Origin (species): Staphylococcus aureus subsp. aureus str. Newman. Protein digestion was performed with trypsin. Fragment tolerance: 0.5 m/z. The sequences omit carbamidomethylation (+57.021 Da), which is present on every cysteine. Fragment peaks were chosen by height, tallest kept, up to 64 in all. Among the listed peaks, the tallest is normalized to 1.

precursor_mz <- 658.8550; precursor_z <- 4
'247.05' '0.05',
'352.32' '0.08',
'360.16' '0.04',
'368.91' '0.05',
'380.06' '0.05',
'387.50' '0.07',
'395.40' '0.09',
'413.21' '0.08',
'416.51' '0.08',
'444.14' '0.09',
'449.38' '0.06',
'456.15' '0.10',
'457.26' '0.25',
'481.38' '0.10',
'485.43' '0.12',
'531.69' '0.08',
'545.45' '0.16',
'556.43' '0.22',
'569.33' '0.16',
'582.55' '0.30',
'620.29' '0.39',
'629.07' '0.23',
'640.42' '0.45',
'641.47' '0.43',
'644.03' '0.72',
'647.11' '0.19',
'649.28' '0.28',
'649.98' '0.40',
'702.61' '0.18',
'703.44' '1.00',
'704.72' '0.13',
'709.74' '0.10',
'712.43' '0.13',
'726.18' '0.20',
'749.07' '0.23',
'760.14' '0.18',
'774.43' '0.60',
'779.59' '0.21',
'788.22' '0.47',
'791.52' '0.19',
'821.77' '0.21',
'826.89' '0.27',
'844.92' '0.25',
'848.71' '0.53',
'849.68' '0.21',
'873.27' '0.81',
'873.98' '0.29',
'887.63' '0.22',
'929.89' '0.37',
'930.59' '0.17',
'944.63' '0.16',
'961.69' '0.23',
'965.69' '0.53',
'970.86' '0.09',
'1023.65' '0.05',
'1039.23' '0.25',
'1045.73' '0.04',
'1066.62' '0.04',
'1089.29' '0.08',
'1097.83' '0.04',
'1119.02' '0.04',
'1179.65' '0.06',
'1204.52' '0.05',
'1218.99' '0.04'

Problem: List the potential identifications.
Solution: IK(+8)PGDTIVEPTSGNTGIGLAFVCAAK(+8) [0.99]

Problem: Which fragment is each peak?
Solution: 457.26 y4; 556.43 y5; 703.44 y6; 352.32 y6²⁺; 774.43 y7; 887.63 y8; 944.63 y9; 788.22 y16²⁺; 620.29 b6; 961.69 b9; 481.38 b9²⁺; 709.74 b14²⁺; 760.14 b15²⁺; 844.92 b17²⁺; 873.27 b18²⁺; 929.89 b19²⁺; 965.69 b20²⁺; 1039.23 b21²⁺; 1204.52 b24²⁺

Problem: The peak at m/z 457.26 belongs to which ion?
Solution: At m/z 457.26 the ion is y4, which denotes the last 4 residues (CAAK), charge 1+.

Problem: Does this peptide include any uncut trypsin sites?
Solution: None.